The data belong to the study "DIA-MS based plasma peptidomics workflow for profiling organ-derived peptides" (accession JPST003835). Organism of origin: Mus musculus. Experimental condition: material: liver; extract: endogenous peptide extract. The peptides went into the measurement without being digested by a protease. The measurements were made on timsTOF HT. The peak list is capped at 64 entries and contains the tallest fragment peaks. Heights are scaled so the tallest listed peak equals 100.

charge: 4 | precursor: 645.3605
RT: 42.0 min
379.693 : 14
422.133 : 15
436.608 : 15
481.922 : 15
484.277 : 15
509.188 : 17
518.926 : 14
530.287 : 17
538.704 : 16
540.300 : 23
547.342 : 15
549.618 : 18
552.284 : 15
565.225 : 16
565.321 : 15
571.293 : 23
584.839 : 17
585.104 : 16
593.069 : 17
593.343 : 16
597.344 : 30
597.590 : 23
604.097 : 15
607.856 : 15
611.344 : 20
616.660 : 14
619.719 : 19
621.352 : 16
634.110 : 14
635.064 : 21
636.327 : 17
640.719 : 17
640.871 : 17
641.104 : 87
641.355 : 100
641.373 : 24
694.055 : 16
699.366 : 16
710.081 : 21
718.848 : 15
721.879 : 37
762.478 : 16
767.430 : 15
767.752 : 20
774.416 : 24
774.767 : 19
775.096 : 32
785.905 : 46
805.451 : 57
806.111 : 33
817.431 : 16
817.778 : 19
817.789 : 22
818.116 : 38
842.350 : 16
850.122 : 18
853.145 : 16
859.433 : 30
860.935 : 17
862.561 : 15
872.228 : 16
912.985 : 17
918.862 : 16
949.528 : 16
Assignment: KEIEKKLEEEGEQFVKKIGGIF [90%]
Monoisotopic mass: 2577.4054 Da
Precursor mass error: +2.9 ppm
Bond coverage: 7 of 21
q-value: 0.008
Protein match: Sterol carrier protein 2 (Scp2, P32020)
Residues: 438-459
Residues whose order the peaks leave open: I3-E12, K16-G20, I21-F22
Explained peaks:
b5-NH3 611.344
parent-NH3++++ 641.104
parent-NH3++++ 13C 641.355
b12++ 721.879
y7 762.478
b20+++ 767.430
y20+++ 774.416
b13++ 785.905
y21+++ 817.431
b14++ 859.433